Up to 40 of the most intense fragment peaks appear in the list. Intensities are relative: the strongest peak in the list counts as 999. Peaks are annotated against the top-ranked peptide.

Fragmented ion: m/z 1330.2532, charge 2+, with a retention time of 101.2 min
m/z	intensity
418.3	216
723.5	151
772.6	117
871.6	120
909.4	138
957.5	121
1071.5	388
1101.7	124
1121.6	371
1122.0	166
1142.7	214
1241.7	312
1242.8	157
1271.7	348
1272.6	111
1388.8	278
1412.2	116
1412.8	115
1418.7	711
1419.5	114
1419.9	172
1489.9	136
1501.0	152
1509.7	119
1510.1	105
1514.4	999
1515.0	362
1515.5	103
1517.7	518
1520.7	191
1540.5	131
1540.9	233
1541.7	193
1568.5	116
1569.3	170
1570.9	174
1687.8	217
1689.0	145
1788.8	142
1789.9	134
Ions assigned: 723.5 y4; 957.5 y6; 1071.5 y7; 1271.7 y9; 1418.7 y10; 1517.7 y11; 1687.8 y13; 1788.8 y14; 1121.6 y18 2+; 418.3 b1; 772.6 b4; 871.6 b5; 1142.7 b8; 1241.7 b9; 1388.8 b10; 1489.9 b11; 1570.9 b12-H2O; 1242.8 b9 13C; 1272.6 y9 13C; 1419.5 y10 13C; 1689.0 y13 13C
Plausible peptides:
* [TMTpro]-IPQEVTGLVFTVNSFSGQK[TMTpro] 99%
Modified residues: a TMTpro tag on the N-terminus and a TMTpro tag on K19
Chemical formula: C109[13C]14H197N25[15N]4O35
Monoisotopic mass: 2658.4878 Da
Intensity explained: 57%
Cleavages seen: 11 of 18
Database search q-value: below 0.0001
From protein: Tellurium resistance protein TerD (KY5_1814, A0A291Q5E9)
Organism: Streptomyces formicae
Precursor neutral mass: 2658.492 Da

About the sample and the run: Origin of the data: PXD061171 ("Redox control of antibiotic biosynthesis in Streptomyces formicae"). This one is from Streptomyces formicae. Experimental condition: material: whole-cell biomass; medium: SFM agar; time: 5 days growth. Cleaved with trypsin. Instrument = Orbitrap Eclipse; fragmentation = CID. Fragment tolerance: 0.5 m/z.